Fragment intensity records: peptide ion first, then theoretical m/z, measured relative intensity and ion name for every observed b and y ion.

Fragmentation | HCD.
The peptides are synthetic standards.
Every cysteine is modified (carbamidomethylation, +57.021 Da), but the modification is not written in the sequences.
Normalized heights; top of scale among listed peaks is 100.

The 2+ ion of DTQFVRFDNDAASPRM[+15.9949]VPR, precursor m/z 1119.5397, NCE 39
Mz 175.119 | RelativeIntensity 14 | ann y1;
Mz 217.082 | RelativeIntensity 4 | ann b2;
Mz 272.172 | RelativeIntensity 25 | ann y2;
Mz 345.140 | RelativeIntensity 25 | ann b3;
Mz 371.240 | RelativeIntensity 14 | ann y3;
Mz 492.209 | RelativeIntensity 22 | ann b4;
Mz 591.277 | RelativeIntensity 4 | ann b5;
Mz 747.378 | RelativeIntensity 12 | ann b6;
Mz 824.405 | RelativeIntensity 3 | ann y14²⁺;
Mz 860.906 | RelativeIntensity 13 | ann b15²⁺;
Mz 894.447 | RelativeIntensity 15 | ann b7;
Mz 1009.474 | RelativeIntensity 100 | ann b8;
Mz 1123.517 | RelativeIntensity 19 | ann b9;
Mz 1238.544 | RelativeIntensity 54 | ann b10;
Mz 1380.618 | RelativeIntensity 5 | ann b12;
Mz 1467.650 | RelativeIntensity 7 | ann b13

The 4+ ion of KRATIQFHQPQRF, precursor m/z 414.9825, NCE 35
Mz 166.086 | RelativeIntensity 16 | ann y1;
Mz 178.624 | RelativeIntensity 1 | ann b3²⁺;
Mz 229.148 | RelativeIntensity 1 | ann b4²⁺;
Mz 274.153 | RelativeIntensity 14 | ann y4²⁺;
Mz 285.203 | RelativeIntensity 1 | ann b2;
Mz 285.690 | RelativeIntensity 3 | ann b5²⁺;
Mz 322.187 | RelativeIntensity 12 | ann y2;
Mz 328.191 | RelativeIntensity 9 | ann b8³⁺;
Mz 349.719 | RelativeIntensity 2 | ann b6²⁺;
Mz 370.877 | RelativeIntensity 1 | ann b9³⁺;
Mz 406.712 | RelativeIntensity 16 | ann y6²⁺;
Mz 423.253 | RelativeIntensity 5 | ann b7²⁺;
Mz 450.246 | RelativeIntensity 12 | ann y3;
Mz 457.288 | RelativeIntensity 5 | ann b4;
Mz 480.246 | RelativeIntensity 6 | ann y7²⁺;
Mz 491.783 | RelativeIntensity 11 | ann b8²⁺;
Mz 510.276 | RelativeIntensity 2 | ann y12³⁺;
Mz 544.275 | RelativeIntensity 4 | ann y8²⁺;
Mz 547.299 | RelativeIntensity 100 | ann y4;
Mz 570.372 | RelativeIntensity 3 | ann b5;
Mz 600.817 | RelativeIntensity 1 | ann y9²⁺;
Mz 675.357 | RelativeIntensity 17 | ann y5;
Mz 698.431 | RelativeIntensity 4 | ann b6;
Mz 812.416 | RelativeIntensity 6 | ann y6;
Mz 845.499 | RelativeIntensity 5 | ann b7;
Mz 959.485 | RelativeIntensity 1 | ann y7

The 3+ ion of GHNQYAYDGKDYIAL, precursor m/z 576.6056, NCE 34
Mz 132.102 | RelativeIntensity 100 | ann y1;
Mz 195.088 | RelativeIntensity 59 | ann b2;
Mz 203.139 | RelativeIntensity 54 | ann y2;
Mz 300.630 | RelativeIntensity 2 | ann b5²⁺;
Mz 309.131 | RelativeIntensity 20 | ann b3;
Mz 437.189 | RelativeIntensity 37 | ann b4;
Mz 600.253 | RelativeIntensity 30 | ann b5;
Mz 625.265 | RelativeIntensity 31 | ann b11²⁺;
Mz 671.290 | RelativeIntensity 36 | ann b6;
Mz 706.797 | RelativeIntensity 12 | ann b12²⁺;
Mz 722.408 | RelativeIntensity 6 | ann y6;
Mz 763.339 | RelativeIntensity 6 | ann b13²⁺;
Mz 779.430 | RelativeIntensity 5 | ann y7;
Mz 834.353 | RelativeIntensity 13 | ann b7;
Mz 894.457 | RelativeIntensity 4 | ann y8;
Mz 949.380 | RelativeIntensity 11 | ann b8;
Mz 1006.401 | RelativeIntensity 6 | ann b9;
Mz 1134.496 | RelativeIntensity 2 | ann b10;
Mz 1249.523 | RelativeIntensity 4 | ann b11